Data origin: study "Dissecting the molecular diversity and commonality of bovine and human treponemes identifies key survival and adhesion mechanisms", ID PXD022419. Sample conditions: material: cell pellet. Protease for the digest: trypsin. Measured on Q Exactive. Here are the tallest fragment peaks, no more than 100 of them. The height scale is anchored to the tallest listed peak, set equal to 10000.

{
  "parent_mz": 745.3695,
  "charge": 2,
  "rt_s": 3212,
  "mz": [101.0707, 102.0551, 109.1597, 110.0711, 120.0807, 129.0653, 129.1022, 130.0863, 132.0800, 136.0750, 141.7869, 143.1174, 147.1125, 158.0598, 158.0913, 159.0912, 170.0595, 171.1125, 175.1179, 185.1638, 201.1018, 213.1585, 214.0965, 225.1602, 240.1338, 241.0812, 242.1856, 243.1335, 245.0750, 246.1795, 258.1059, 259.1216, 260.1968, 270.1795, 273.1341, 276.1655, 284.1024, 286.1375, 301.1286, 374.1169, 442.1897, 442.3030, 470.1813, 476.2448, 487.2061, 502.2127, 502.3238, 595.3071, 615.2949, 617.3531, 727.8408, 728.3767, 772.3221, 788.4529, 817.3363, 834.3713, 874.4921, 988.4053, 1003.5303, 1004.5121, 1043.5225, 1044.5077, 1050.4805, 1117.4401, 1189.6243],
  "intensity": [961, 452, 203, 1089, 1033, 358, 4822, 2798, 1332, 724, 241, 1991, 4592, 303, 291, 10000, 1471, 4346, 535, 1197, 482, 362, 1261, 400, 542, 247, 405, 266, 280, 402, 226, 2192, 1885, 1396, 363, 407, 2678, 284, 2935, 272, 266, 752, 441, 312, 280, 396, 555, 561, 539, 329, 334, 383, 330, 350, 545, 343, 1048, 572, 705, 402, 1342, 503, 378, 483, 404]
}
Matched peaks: 147.1125 y1 +K, 260.1968 y2 +L, 502.3238 y4 +EI, 617.3531 y5 +D, 874.4921 y7 +KE, 1003.5303 y8 +E, 1189.6243 y9 +W, 595.3071 y9^2+, 301.1286 b2 +WN, 487.2061 b3 +W, 988.4053 b7, 1117.4401 b8 +E, 129.1022 y1-H2O, 130.0863 y1-NH3, 242.1856 y2-H2O, 728.3767 y6-H2O, 284.1024 b2-NH3, 470.1813 b3-NH3, 273.1341 a2, 243.1335 int. EI, 245.0750 int. ED, 374.1169 int. EDE, 502.2127 int. EKED, 102.0551 imm(E), 159.0912 imm(W)
Assignment: WNWEKEDEILK
Confidence: confident
Not ruled out: none close
Monoisotopic mass: 1488.7249 Da; Share of listed intensity explained: 55%; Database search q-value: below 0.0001; Protein: Lipoprotein (HMPREF9195_00249, A0AA87NRG9); Residues: 502-512